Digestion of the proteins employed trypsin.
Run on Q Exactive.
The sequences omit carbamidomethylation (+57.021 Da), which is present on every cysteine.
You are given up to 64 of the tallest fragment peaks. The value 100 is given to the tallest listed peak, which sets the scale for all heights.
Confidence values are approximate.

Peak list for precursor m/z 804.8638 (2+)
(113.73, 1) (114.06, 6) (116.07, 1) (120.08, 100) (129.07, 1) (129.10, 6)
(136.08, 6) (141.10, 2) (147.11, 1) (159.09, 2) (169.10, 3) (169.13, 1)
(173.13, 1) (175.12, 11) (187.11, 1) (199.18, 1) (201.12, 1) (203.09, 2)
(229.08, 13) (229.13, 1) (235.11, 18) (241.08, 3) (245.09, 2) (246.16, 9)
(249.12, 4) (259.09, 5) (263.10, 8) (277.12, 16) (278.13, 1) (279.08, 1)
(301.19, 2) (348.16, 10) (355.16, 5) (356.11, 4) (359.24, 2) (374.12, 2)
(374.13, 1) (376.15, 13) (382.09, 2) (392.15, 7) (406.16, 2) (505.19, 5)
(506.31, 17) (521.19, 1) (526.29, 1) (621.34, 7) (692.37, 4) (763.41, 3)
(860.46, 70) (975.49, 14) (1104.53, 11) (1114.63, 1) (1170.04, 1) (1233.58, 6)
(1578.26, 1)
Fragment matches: {"imm F": 120.08, "y8": 860.46, "internal-DF-CO": 235.11, "y4": 506.31, "internal-FE": 277.12, "y9": 975.49, "b3": 376.15, "b2": 229.08, "y1": 175.12, "y10": 1104.53, "a3": 348.16, "y2": 246.16, "internal-DF": 263.10, "internal-DFE": 392.15, "y5": 621.34, "b1": 114.06, "y11": 1233.58, "internal-DPAA": 355.16, "b4": 505.19, "internal-EE": 259.09, "internal-FE-CO": 249.12, "internal-EED-H2O": 356.11, "y6": 692.37, "internal-PA": 169.10, "y7": 763.41, "internal-EE-H2O": 241.08, "internal-EED": 374.12, "y3": 359.24, "internal-FEE": 406.16, "internal-PA-CO": 141.10, "internal-DFE-H2O": 374.13, "internal-DFEE": 521.19, "y2-NH3": 229.13}
Peptide call: [Acetyl]-ADFEEDPAADFLAR (confident)
Chemical formula: C71H101N17O26
Monoisotopic mass: 1607.7104 Da
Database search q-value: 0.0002
Measured neutral mass: 1607.713 Da
Residues the ladder does not order: none